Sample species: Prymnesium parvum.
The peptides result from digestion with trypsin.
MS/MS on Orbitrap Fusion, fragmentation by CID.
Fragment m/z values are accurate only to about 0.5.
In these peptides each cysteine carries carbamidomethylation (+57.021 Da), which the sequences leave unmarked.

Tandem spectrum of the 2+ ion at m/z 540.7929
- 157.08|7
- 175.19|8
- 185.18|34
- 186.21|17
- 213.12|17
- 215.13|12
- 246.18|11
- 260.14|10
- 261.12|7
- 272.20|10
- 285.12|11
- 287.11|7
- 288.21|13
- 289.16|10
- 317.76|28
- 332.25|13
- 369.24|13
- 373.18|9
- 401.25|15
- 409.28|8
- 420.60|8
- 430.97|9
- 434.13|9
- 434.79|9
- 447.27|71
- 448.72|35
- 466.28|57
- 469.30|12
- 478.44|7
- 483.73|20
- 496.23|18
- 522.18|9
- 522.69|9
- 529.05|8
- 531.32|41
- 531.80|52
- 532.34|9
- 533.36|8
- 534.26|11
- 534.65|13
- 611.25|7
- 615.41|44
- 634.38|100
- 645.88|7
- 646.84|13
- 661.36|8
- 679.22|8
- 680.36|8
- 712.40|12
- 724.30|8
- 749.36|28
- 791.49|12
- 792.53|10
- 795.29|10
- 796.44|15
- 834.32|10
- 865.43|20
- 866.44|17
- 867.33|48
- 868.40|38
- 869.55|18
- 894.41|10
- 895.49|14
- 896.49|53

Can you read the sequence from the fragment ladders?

Precursor: m/z 540.7929; charge: 2+; neutral mass: 1079.571 Da.

The y-ion series, read from the C-terminus, with a start of 19.018 (water plus a proton):
y1 175.19: +156.17 = R
y2 272.20: +97.01 = P
y3 369.24: +97.04 = P
y4 466.28: +97.04 = P
y6 634.38: +168.10 = maybe A + P; order not shown
y7 749.36: +114.98 = D
y8 896.49: +147.13 = F
What remains between the final y ion and the whole peptide (MH+)? 184.09 = maybe A + L/I, or P + S; order not shown

b series, reading in from the N-terminus, initial value a proton (1.007):
b2 185.18: +184.17 = maybe A + L/I, or P + S; order not shown
b3 332.25: +147.07 = F
b4 447.27: +115.02 = D
b6 615.41: +168.14 = maybe A + P; order not shown
b7 712.40: +96.99 = P
The last b ion falls 350.17 short of MH+ minus water, which corresponds to a stretch of undetermined residues

These singly charged ions give only part of the sequence: {184.17}FD{168.14}PPPR.

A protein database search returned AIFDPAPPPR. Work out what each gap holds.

184.17: AI, 184.121 by calculation
168.14: PA, 168.090 by calculation
Total: 1079.576 Da calculated, 1079.571 Da from the precursor.

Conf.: firm, 99%
Peak annotations:
y_1	175.19
b_2	185.18
y_2	272.20
y_6(2+)	317.76
b_3	332.25
y_3	369.24
b_4	447.27
y_8(2+)	448.72
y_4	466.28
precursor-H2O(2+)	531.80
b_6	615.41
y_6	634.38
b_7	712.40
y_7	749.36
b_8-H2O	791.49
y_8	896.49